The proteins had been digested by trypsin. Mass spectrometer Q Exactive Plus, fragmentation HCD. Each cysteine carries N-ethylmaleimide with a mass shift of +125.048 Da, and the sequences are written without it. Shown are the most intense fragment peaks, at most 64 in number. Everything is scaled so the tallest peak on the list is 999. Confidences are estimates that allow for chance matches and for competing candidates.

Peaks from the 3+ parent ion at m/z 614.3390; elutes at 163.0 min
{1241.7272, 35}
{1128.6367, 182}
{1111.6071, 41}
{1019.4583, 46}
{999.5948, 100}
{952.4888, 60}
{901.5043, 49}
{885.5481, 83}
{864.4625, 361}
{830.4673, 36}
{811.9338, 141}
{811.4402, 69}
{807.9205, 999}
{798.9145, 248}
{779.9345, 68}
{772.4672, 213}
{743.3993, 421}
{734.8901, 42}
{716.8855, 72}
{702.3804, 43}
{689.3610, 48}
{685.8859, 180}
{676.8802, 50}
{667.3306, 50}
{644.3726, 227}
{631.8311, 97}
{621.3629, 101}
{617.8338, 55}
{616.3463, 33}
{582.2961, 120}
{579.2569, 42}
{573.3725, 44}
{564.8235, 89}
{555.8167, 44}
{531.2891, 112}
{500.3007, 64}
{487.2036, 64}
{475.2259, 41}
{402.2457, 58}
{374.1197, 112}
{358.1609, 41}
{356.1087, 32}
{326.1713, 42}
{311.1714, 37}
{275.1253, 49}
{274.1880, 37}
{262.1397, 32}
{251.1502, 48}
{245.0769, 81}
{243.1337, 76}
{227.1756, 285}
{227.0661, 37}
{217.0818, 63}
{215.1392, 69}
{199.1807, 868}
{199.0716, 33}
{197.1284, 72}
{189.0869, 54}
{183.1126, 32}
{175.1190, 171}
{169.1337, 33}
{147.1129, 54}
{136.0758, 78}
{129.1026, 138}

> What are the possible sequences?
LLEDEIENLKLEQVR
Match confidence: 99%

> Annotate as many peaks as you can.
175.1190: y1+
199.1807: a2+
215.1392: LE-CO internal
217.0818: ED-CO internal
227.0661: ED-H2O internal
227.1756: b2+
243.1337: LE internal
245.0769: ED internal
274.1880: y2+
356.1087: EDE-H2O internal
358.1609: LED internal
374.1197: EDE internal
402.2457: y3+
487.2036: LEDE internal
500.3007: y8++
531.2891: y4+
555.8167: y9-H2O++
564.8235: y9++
621.3629: y10++
644.3726: y5+
676.8802: y11-H2O++
685.8859: y11++
734.8901: y12-NH3++
743.3993: y12++
772.4672: y6+
798.9145: y13-H2O++
807.9205: y13++
864.4625: y14++
885.5481: y7+
999.5948: y8+
1111.6071: y9-NH3+
1128.6367: y9+
1241.7272: y10+

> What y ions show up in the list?
y1, y2, y3, y4, y5, y6, y7, y8, y9, y10, y11, y12, y13 and y14.